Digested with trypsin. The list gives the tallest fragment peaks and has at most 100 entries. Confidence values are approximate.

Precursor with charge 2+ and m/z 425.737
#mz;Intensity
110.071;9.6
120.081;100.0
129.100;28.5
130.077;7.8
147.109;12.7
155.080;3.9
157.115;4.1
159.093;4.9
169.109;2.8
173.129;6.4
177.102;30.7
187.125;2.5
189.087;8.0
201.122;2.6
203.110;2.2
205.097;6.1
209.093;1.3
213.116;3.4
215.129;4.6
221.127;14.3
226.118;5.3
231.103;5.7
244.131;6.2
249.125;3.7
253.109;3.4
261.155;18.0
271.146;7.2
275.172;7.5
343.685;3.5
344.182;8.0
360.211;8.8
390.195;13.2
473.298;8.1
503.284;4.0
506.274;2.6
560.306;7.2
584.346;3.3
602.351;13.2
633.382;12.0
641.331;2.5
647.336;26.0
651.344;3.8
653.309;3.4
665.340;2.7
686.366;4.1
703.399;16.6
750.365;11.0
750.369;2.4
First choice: FTELVNK
Probability correct: 0.60
Observed mass: 849.459 Da
Assignments: 120.08 [immonium F] | 221.13 [a2] | 244.13 [y2-NH3] | 249.13 [b2] | 261.16 [y2] | 343.69 [y6-NH3^2] | 344.18 [TEL internal] | 584.35 [y5-H2O] | 602.35 [y5] | 686.37 [y6-NH3] | 703.40 [y6]
Apparently also in the isolation window: GFSGLDGAK [z=2] - 205.10 [b2] | 275.17 [y3] | 390.20 [y4] | 503.28 [y5] | 560.31 [y6] | 647.34 [y7]